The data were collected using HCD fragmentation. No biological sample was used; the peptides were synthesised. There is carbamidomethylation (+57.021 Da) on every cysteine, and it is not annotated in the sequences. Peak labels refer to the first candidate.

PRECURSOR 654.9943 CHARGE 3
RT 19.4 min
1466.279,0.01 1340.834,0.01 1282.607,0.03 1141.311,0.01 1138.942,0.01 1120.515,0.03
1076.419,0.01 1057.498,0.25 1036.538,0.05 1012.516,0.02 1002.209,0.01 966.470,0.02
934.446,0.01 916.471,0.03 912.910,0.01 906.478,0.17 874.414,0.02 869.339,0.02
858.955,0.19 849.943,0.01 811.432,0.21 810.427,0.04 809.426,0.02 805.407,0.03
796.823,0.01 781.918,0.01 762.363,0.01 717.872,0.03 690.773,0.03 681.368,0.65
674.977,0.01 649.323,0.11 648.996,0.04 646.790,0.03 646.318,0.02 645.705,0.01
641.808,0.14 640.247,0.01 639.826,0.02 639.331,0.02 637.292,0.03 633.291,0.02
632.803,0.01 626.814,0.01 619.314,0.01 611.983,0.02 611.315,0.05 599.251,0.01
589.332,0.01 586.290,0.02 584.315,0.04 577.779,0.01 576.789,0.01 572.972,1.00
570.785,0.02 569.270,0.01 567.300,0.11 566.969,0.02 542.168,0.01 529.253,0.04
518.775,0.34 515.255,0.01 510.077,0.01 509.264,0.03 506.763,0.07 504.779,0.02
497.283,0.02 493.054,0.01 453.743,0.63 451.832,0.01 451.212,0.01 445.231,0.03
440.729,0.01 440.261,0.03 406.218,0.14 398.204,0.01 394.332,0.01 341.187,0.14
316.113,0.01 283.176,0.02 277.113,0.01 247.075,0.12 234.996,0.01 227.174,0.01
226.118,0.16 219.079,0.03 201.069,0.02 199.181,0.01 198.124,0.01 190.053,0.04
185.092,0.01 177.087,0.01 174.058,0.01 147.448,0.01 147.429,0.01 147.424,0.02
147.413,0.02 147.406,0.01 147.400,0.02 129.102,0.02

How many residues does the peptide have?
The peptide has 19 residues.

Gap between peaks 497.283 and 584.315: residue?
Taking the difference yields 87.032, in agreement with serine (S), residue mass 87.032.

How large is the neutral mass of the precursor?
Neutral mass = 3 × (m/z − 1.00728) = 1961.961 Da.

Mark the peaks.
440.261: y4, 497.283: y5, 584.315: y6, 681.368: y7, 341.187: y7²⁺, 809.426: y8, 906.478: y9, 453.743: y9²⁺, 717.872: y14²⁺, 781.918: y15²⁺, 810.427: y16²⁺, 858.955: y17²⁺, 572.972: y17³⁺, 916.471: y18²⁺, 611.315: y18³⁺, 247.075: b2, 451.212: b8²⁺, 1057.498: b10, 577.779: b11²⁺, 1282.607: b12, 641.808: b12²⁺, 762.363: b15²⁺, 445.231: y9-NH3²⁺, 849.943: y17-H2O²⁺, 569.270: b11-NH3²⁺, 632.803: b12-H2O²⁺, 633.291: b12-NH3²⁺, 219.079: a2, 648.996: precursor-H2O³⁺, 649.323: precursor-NH3³⁺, 185.092: int. PS, 198.124: int. PQ-CO, 226.118: int. PQ, 283.176: int. PGK, 398.204: int. DPGK

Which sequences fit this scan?
1. MDPGKDKEGVPQPSGPPAR: 99%